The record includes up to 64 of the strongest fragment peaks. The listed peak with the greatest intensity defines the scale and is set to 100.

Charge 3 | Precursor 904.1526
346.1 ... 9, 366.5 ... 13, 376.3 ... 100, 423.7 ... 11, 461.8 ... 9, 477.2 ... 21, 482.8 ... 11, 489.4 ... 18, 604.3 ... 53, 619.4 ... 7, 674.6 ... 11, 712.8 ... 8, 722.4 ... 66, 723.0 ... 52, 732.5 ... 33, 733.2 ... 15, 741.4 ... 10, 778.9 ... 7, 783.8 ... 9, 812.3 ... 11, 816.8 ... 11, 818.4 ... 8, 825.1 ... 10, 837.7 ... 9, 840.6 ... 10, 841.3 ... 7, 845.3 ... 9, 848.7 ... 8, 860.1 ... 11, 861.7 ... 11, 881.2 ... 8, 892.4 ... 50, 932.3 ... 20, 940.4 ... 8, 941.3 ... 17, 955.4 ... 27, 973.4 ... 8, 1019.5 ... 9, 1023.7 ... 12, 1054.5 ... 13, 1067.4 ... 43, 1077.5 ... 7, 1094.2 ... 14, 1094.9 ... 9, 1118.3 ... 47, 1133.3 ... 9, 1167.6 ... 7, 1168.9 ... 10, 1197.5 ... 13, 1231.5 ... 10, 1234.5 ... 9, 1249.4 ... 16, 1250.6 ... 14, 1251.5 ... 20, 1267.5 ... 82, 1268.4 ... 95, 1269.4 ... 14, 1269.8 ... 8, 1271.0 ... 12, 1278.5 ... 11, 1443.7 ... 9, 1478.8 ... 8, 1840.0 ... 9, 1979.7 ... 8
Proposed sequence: SLYITSTM[Oxidation]GPSIPIDVSSLQDIK[TMT6plex] (almost certain)
PTMs: oxidation on M8 and a TMT 6/10/11-plex tag on K23
Monoisotopic mass: 2709.4349 Da
Precursor error: +0.4 ppm
Cleavages seen: 14 of 22
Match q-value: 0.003
Protein match: Ribosomal protein (rpl1, B1X4C8)
Protein positions: 210-232
Peak assignments:
346.1 ... 9 (b3-H2O), 366.5 ... 13 (?), 376.3 ... 100 (y1), 423.7 ... 11 (?), 461.8 ... 9 (?), 477.2 ... 21 (b4), 482.8 ... 11 (?), 489.4 ... 18 (y2), 604.3 ... 53 (y3), 619.4 ... 7 (?), 674.6 ... 11 (?), 712.8 ... 8 (?), 722.4 ... 66 (y11++), 723.0 ... 52 (?), 732.5 ... 33 (y4), 733.2 ... 15 (?), 741.4 ... 10 (?), 778.9 ... 7 (y12++), 783.8 ... 9 (?), 812.3 ... 11 (?), 816.8 ... 11 (?), 818.4 ... 8 (?), 825.1 ... 10 (?), 837.7 ... 9 (?), 840.6 ... 10 (?), 841.3 ... 7 (?), 845.3 ... 9 (y5), 848.7 ... 8 (?), 860.1 ... 11 (?), 861.7 ... 11 (?), 881.2 ... 8 (?), 892.4 ... 50 (?), 932.3 ... 20 (y6), 940.4 ... 8 (?), 941.3 ... 17 (?), 955.4 ... 27 (?), 973.4 ... 8 (y16++), 1019.5 ... 9 (y7), 1023.7 ... 12 (y17++), 1054.5 ... 13 (?), 1067.4 ... 43 (b10), 1077.5 ... 7 (?), 1094.2 ... 14 (?), 1094.9 ... 9 (?), 1118.3 ... 47 (y8), 1133.3 ... 9 (?), 1167.6 ... 7 (?), 1168.9 ... 10 (?), 1197.5 ... 13 (?), 1231.5 ... 10 (?), 1234.5 ... 9 (?), 1249.4 ... 16 (?), 1250.6 ... 14 (?), 1251.5 ... 20 (?), 1267.5 ... 82 (b12), 1268.4 ... 95 (?), 1269.4 ... 14 (?), 1269.8 ... 8 (?), 1271.0 ... 12 (?), 1278.5 ... 11 (?), 1443.7 ... 9 (y11), 1478.8 ... 8 (?), 1840.0 ... 9 (?), 1979.7 ... 8 (?)

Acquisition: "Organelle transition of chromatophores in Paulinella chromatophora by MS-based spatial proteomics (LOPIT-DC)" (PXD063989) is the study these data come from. Sample source (organism): Paulinella chromatophora. Sample conditions: material: cells; channels: 10 differential centrifugation fractions plus whole cell lysate. Peptides were generated by digestion with trypsin. Acquisition details: instrument Orbitrap Fusion Lumos, fragmentation CID. MS2 resolution: low (0.5 m/z tolerance).